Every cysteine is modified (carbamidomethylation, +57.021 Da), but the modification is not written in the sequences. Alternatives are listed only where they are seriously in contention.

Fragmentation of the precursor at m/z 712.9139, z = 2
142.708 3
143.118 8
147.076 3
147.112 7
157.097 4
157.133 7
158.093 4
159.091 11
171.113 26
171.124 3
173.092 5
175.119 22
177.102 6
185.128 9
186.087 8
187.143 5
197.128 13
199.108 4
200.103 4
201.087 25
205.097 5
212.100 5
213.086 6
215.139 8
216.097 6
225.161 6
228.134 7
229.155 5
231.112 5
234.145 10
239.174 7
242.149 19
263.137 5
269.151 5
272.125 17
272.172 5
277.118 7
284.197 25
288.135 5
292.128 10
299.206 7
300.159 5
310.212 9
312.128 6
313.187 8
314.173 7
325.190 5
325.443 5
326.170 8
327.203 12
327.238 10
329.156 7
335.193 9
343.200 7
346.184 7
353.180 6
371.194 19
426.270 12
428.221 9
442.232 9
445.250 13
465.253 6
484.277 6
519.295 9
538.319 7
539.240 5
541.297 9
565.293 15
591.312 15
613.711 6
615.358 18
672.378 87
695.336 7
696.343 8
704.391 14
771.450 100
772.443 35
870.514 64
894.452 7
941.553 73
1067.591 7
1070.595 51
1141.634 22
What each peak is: 175.119 [y(1) +R] | 346.184 [y(3) +GN] | 445.250 [y(4) +V] | 615.358 [y(6) +GL] | 672.378 [y(7) +G] | 771.450 [y(8) +V] | 870.514 [y(9) +V] | 941.553 [y(10) +A] | 1070.595 [y(11) +E] | 1141.634 [y(12) +A] | 171.113 [b(2) +LG] | 284.197 [b(3) +L] | 484.277 [b(5) +AE] | 158.093 [y(1)-17] | 329.156 [y(3)-17] | 428.221 [y(4)-17] | 143.118 [a(2)] | 157.097 [VG internal] | 157.133 [LA-28 internal] | 173.092 [AE-28 internal] | 185.128 [LA internal] | 201.087 [AE internal] | 228.134 [GGL internal] | 242.149 [GLA internal] | 272.125 [AEA internal] | 313.187 [VVGG internal] | 314.173 [LAE internal] | 327.203 [AVVG internal] | 371.194 [GLAE internal]
Best hit: LGLAEAVVGGLVGNR (prob. 99%)
Modifications: none; Calculated monoisotopic mass: 1423.8147 Da; Precursor error: -1.0 ppm; Source protein: Uncharacterized protein (MMYC01_204355, A0A175W5T7); Protein positions: 339-353; Taxon: Madurella mycetomatis

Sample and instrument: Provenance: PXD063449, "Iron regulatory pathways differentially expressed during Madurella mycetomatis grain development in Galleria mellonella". The specimen is from Madurella mycetomatis. Experimental condition: strain: MM55; material: mycelia; treatment: iron limitation; time: 7 days; medium: iron-deplete yeast nitrogen base with glucose and glutamine, pH 6.5; extract: SDS lysate, FASP tryptic digest. The peptides result from digestion with trypsin. Fragmentation: HCD; instrument: Q Exactive.